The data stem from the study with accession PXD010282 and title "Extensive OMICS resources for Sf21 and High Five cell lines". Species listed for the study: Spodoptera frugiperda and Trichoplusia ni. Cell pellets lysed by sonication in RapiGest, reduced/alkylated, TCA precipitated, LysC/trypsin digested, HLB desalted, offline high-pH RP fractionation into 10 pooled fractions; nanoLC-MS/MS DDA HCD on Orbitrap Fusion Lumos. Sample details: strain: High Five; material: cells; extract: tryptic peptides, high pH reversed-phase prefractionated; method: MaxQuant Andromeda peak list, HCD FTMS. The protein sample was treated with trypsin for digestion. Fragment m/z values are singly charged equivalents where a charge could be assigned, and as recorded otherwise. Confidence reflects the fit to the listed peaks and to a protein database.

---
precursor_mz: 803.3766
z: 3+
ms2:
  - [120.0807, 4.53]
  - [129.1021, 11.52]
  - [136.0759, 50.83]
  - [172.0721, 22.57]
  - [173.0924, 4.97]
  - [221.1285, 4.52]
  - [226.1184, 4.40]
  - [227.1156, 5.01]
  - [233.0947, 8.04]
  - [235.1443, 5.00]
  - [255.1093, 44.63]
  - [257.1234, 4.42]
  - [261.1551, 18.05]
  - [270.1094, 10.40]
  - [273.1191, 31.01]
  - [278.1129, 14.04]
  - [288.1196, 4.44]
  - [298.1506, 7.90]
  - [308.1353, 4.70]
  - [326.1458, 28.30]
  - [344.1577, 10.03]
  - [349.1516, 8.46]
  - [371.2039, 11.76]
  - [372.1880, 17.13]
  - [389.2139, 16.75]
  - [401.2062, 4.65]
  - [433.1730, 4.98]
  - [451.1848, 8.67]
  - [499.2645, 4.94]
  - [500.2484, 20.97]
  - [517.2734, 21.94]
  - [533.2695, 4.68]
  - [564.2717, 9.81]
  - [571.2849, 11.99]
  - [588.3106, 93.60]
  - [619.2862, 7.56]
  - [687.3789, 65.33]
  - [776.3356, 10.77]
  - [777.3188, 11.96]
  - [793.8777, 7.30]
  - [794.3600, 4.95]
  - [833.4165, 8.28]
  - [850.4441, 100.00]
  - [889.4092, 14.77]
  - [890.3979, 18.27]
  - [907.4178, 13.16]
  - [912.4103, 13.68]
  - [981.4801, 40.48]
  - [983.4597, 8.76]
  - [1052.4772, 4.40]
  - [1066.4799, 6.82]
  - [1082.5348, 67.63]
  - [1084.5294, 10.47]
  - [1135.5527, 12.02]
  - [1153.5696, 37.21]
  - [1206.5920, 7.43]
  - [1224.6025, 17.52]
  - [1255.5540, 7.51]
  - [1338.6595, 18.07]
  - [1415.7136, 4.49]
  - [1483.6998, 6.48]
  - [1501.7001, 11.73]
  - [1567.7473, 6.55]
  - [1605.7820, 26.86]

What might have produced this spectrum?
GNTAYDTALYNAATMYVAQQNK
Certainty: 0.99

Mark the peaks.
{"261.1551": "y2", "389.2139": "y3", "517.2734": "y4", "588.3106": "y5", "687.3789": "y6", "850.4441": "y7", "981.4801": "y8", "1082.5348": "y9", "1153.5696": "y10", "1224.6025": "y11", "1338.6595": "y12", "1501.7001": "y13", "172.0721": "b2", "273.1191": "b3", "344.1577": "b4", "907.4178": "b9", "1255.5540": "b12", "129.1021": "y1-H2O", "371.2039": "y3-H2O", "372.1880": "y3-NH3", "499.2645": "y4-H2O", "500.2484": "y4-NH3", "571.2849": "y5-NH3", "833.4165": "y7-NH3", "1135.5527": "y10-H2O", "1206.5920": "y11-H2O", "1483.6998": "y13-H2O", "255.1093": "b3-H2O", "326.1458": "b4-H2O", "889.4092": "b9-H2O", "890.3979": "b9-NH3", "1052.4772": "b10-H2O", "173.0924": "internal TA", "233.0947": "internal TM", "257.1234": "internal QQ", "270.1094": "internal DTA-H2O", "278.1129": "internal YN", "288.1196": "internal DTA", "349.1516": "internal YNA", "401.2062": "internal DTAL", "451.1848": "internal TAYD", "136.0759": "Y immonium"}

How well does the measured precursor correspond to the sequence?
The calculated m/z comes out at 803.3778, for an error of -1.4 ppm.